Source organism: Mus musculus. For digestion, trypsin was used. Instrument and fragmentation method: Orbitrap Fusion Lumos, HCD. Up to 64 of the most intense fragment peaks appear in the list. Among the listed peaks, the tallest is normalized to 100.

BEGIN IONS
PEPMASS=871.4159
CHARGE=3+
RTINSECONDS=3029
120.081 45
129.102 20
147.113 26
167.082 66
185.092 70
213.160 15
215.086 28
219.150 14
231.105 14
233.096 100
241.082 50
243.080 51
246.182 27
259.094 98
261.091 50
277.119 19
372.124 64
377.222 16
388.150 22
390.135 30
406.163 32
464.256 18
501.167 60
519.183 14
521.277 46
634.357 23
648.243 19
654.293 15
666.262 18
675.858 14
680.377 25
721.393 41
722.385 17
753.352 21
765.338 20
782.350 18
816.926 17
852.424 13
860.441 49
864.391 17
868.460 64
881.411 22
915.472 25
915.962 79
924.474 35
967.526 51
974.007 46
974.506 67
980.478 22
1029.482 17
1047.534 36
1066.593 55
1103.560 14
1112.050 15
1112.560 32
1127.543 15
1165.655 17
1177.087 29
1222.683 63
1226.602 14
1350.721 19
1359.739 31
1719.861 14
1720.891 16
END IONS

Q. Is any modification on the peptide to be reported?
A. No, there is none to report.

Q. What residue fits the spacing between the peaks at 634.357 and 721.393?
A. The observed gap, 87.036, agrees with the residue mass of serine (S), 87.032.

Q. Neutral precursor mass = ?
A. Neutral mass: 2611.226 Da; formula: (m/z − 1.00728) × 3.

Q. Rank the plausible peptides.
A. EMEEFVQSSGEHGVVVFSLGSMVK (prob. 0.99)

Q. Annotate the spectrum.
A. immonium F (120.081) | y1-H2O (129.102) | y1 (147.113) | a2 (233.096) | int(EE-H2O) (241.082) | b2-H2O (243.080) | y2 (246.182) | int(EE) (259.094) | b2 (261.091) | int(EF) (277.119) | b3-H2O (372.124) | y3 (377.222) | int(EEF-H2O) (388.150) | b3 (390.135) | int(EEF) (406.163) | y4 (464.256) | b4-H2O (501.167) | b4 (519.183) | y5 (521.277) | y6 (634.357) | b5-H2O (648.243) | y13^2 (680.377) | y7 (721.393) | y16^2 (816.926) | y17^2 (860.441) | b16-NH3^2 (864.391) | y8 (868.460) | y18-H2O^2 (915.472) | y18-NH3^2 (915.962) | y18^2 (924.474) | y9 (967.526) | y19^2 (974.007) | y19^2 13C (974.506) | y20^2 (1047.534) | y10 (1066.593) | y21-NH3^2 (1103.560) | y21^2 (1112.050) | y21^2 13C (1112.560) | y11 (1165.655) | y12 (1222.683) | y13 (1359.739) | y17 (1719.861)

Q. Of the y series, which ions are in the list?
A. y1, y2, y3, y4, y5, y6, y7, y8, y9, y10, y11, y12, y13, y16, y17, y18, y19, y20 and y21.

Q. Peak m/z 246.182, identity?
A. m/z 246.182 is due to y2, that is, the last 2 residues (VK), charge 1+.

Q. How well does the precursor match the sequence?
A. Theoretical m/z = 871.4172, thus error = -1.5 ppm.